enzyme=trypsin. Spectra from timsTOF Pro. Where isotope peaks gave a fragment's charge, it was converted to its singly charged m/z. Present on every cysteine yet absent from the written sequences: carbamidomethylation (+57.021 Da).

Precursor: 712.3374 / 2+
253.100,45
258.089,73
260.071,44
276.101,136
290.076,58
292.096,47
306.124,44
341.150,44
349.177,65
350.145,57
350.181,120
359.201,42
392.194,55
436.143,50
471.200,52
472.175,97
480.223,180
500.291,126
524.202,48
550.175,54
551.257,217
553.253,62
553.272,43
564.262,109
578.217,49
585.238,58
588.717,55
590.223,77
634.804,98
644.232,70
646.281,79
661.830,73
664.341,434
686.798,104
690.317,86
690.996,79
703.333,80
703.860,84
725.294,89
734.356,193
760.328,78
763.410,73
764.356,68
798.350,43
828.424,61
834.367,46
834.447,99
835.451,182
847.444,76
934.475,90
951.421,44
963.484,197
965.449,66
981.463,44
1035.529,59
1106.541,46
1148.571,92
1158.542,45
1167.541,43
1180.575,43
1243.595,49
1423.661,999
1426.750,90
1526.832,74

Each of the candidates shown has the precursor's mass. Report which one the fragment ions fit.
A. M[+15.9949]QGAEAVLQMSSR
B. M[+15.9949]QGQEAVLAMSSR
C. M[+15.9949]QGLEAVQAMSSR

Pick B, M[+15.9949]QGQEAVLAMSSR. Matched b and y ions: 4 for A, 11 for B and 6 for C.

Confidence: almost certain, 99%
Assigned peaks:
- b2-H2O, 258.089
- b2, 276.101
- y3, 349.177
- y4, 480.223
- y5, 551.257
- b5, 590.223
- b6-NH3, 644.232
- y6, 664.341
- p-H2O²⁺, 703.333
- b7, 760.328
- y7, 763.410
- y8, 834.447
- y9, 963.484
- y11, 1148.571
- p, 1423.661